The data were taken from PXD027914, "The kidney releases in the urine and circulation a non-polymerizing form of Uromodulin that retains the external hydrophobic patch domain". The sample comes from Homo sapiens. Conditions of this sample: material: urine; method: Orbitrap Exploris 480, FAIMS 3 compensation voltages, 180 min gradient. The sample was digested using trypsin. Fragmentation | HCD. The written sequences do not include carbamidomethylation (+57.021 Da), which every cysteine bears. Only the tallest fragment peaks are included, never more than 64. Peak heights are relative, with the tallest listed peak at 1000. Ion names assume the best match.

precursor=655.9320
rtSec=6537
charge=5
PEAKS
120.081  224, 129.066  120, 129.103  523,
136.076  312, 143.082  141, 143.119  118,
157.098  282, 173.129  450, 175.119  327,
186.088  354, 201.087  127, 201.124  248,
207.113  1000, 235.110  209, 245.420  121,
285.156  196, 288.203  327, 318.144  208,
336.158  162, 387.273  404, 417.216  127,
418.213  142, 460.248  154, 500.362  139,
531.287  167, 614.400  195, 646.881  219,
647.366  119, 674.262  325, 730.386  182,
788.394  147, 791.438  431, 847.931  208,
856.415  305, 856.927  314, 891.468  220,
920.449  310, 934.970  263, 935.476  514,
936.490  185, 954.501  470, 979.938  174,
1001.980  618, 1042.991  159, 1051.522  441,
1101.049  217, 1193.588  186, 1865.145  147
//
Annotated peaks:
175.119,y1+
288.203,y2+
387.273,y3+
500.362,y4+
614.400,y5+
730.386,y13++
856.415,y15++
920.449,y16++
1001.980,y17++
1051.522,y18++
1101.049,y19++
1193.588,y21++
235.110,b2+
336.158,b3+
1042.991,y18-NH3++
318.144,b3-H2O+
417.216,b4-H2O+
207.113,a2+
129.066,int. AG
143.082,int. AA
173.129,int. TV-CO
186.088,int. GQ
201.087,int. AE
201.124,int. TV
285.156,int. GQV
120.081,imm(F)
136.076,imm(Y)
Plausible peptides:
1. SFTVAELAAGQVVYQHDDRDGSLSDNLVLR: highly likely
Elemental formula: C141H223N41O49; Explained intensity: 59%; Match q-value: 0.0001; Protein match: FRAS1-related extracellular matrix protein 2 (FREM2, Q5SZK8); Neutral mass: 3274.624 Da; Residues the ladder does not order: S1-F2, V4-A9, G10-Q11, H16-D17, D18-D25